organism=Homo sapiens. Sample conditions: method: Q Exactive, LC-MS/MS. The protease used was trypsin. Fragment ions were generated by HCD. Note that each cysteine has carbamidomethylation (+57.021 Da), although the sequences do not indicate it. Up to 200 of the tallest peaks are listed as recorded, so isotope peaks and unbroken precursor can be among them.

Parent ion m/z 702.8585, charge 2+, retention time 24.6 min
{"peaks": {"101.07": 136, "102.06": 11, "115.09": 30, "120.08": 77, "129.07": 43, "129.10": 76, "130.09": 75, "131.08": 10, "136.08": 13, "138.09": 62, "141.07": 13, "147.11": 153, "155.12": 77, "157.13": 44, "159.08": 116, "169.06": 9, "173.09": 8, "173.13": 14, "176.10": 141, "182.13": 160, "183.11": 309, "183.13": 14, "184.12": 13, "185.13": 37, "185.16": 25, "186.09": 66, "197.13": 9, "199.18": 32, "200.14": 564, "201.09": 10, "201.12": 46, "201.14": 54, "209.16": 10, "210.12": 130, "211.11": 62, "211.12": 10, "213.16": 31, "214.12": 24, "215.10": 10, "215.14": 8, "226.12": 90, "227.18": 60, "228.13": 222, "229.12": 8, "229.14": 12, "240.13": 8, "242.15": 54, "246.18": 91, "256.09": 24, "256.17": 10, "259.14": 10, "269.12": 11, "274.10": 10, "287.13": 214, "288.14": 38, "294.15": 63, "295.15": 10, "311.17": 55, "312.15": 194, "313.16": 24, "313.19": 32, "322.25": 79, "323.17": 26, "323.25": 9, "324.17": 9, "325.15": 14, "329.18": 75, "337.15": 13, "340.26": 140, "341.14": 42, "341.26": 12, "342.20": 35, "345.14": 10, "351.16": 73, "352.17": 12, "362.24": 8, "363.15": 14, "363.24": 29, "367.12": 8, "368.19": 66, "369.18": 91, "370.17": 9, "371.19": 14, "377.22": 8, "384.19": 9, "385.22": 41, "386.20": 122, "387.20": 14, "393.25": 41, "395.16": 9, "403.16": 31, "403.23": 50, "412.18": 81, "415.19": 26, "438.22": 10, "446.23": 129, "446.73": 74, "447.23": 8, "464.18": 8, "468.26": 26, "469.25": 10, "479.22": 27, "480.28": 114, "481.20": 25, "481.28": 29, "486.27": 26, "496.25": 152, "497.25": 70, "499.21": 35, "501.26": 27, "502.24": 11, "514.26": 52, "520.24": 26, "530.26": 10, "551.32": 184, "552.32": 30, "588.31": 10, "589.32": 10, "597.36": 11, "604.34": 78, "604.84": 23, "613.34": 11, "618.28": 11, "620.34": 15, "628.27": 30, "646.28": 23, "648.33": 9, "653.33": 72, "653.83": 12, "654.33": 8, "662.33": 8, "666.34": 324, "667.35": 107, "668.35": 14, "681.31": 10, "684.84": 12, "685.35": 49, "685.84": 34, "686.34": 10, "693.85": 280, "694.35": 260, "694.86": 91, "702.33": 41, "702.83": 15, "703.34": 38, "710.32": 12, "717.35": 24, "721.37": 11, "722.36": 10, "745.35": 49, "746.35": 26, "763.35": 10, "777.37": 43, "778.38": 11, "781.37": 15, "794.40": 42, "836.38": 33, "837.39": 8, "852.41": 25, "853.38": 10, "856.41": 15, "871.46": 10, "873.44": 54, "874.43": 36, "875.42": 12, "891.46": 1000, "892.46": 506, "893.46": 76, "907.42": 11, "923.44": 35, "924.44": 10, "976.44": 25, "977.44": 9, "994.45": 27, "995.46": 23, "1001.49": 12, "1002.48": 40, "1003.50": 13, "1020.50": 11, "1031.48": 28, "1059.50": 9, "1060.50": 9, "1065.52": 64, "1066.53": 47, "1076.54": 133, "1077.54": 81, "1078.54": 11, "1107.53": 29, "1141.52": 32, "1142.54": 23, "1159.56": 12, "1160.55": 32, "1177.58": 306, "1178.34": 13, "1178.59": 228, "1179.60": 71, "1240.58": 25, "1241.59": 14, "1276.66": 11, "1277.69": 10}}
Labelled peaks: 147.11 y1 +K, 246.18 y2 +V, 393.25 y3 +F, 480.28 y4 +S, 551.32 y5 +A, 666.34 y6 +N[Deamidated], 794.40 y7 +Q, 891.46 y8 +P, 446.23 y8(2+), 1076.54 y10 +GQ, 1177.58 y11 +T, 1276.66 y12 +V, 228.13 b2 +QV, 329.18 b3 +T, 386.20 b4 +G, 514.26 b5 +Q, 129.10 y1-H2O, 130.09 y1-NH3, 648.33 y6-H2O, 777.37 y7-NH3, 873.44 y8-H2O, 1002.48 y9-NH3, 501.26 y9-H2O(2+), 1059.50 y10-NH3, 530.26 y10-NH3(2+), 1160.55 y11-NH3, 210.12 b2-H2O, 211.11 b2-NH3, 311.17 b3-H2O, 312.15 b3-NH3, 368.19 b4-H2O, 369.18 b4-NH3, 496.25 b5-H2O, 721.37 b7-H2O, 836.38 b8-H2O, 907.42 b9-H2O, 994.45 b10-H2O, 1141.52 b11-H2O, 1240.58 b12-H2O, 101.07 a1, 200.14 a2, 486.27 a5, 693.85 precursor-H2O(2+), 131.08 int(TG-CO), 141.07 int(TG-H2O), 159.08 int(TG), 173.13 int(VT-CO), 183.11 int(VT-H2O), 186.09 int(GQ), 201.12 int(VT), 226.12 int(QP), 256.09 int(N[Deamidated]AS-H2O), 269.12 int(TGQ-H2O), 274.10 int(N[Deamidated]AS), 287.13 int(TGQ), 341.14 int(PQN[Deamidated]), 384.19 int(TGQP), 412.18 int(PQN[Deamidated]A), 499.21 int(PQN[Deamidated]AS), 646.28 int(PQN[Deamidated]ASF), 120.08 F immonium, 184.12 int(VT-H2O) 13C, 201.14 a2 13C, 211.12 b2-H2O 13C, 229.14 b2 13C, 288.14 int(TGQ) 13C, 313.16 b3-NH3 13C, 387.20 b4 13C, 446.73 y8(2+) 13C, 447.23 y8(2+) 13C2, 481.28 y4 13C, 552.32 y5 13C, 667.35 y6 13C, 694.35 precursor-H2O(2+) 13C, 694.86 precursor-H2O(2+) 13C2, 778.38 y7-NH3 13C, 837.39 b8-H2O 13C, 874.43 y8-H2O 13C, 892.46 y8 13C, 893.46 y8 13C2, 995.46 b10-H2O 13C, 1060.50 y10-NH3 13C, 1077.54 y10 13C, 1078.54 y10 13C2, 1178.59 y11 13C, 1179.60 y11 13C2, 1241.59 b12-H2O 13C
Best match: QVTGQPQN[Deamidated]ASFVK 99%
Modified residues: deamidation on N8; Formula: C61H97N17O21; Calculated mass: 1403.7045 Da; Error: -1.5 ppm; Share of listed intensity explained: 73%; Bond coverage: 12 of 12; Measured neutral mass: 1403.702 Da